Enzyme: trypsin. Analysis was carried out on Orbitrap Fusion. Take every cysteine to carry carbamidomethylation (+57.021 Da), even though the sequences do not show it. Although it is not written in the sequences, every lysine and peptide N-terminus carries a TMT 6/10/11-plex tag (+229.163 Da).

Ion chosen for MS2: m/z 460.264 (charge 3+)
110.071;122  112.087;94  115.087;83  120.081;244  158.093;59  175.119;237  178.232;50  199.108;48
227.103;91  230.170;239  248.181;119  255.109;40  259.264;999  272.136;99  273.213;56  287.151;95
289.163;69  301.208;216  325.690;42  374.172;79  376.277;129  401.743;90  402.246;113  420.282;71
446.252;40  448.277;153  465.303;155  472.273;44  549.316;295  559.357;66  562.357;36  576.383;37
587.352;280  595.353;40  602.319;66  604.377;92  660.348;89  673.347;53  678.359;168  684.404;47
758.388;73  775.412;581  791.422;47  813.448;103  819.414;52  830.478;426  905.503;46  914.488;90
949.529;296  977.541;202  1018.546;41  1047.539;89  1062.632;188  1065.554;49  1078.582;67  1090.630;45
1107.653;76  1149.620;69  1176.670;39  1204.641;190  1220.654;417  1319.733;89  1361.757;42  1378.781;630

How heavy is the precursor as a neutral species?
1377.770 Da. Working: subtract the proton mass 1.00728 from the m/z, then multiply by 3.

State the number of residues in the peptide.
9 residues.

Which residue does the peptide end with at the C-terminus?
It is arginine (R).

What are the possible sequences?
AFRPEFINR - 99%

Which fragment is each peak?
y1: 175.119
y2: 289.163
y3: 402.246
y4: 549.316
y5: 678.359
y6: 775.412
y8: 1078.582
b1: 301.208
b2: 448.277
b3: 604.377
b5: 830.478
b6: 977.541
b7: 1090.630
y1-NH3: 158.093
y2-NH3: 272.136
y5-H2O: 660.348
y6-NH3: 758.388
y7-NH3: 914.488
b3-NH3: 587.352
b4-NH3: 684.404
b5-NH3: 813.448
a1: 273.213
a2: 420.282
a3: 576.383
a7: 1062.632
parent: 1378.781
internal-PE-CO: 199.108
internal-PE: 227.103
internal-PEF: 374.172
imm(R-NH3): 112.087
imm(F): 120.081
tag ion: 230.170

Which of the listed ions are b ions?
b1, b2, b3, b5, b6 and b7.

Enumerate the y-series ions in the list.
y1, y2, y3, y4, y5, y6 and y8.

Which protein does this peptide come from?
Negative regulator of genetic competence ClpC/MecB (clpC, P37571), residues 696 to 704.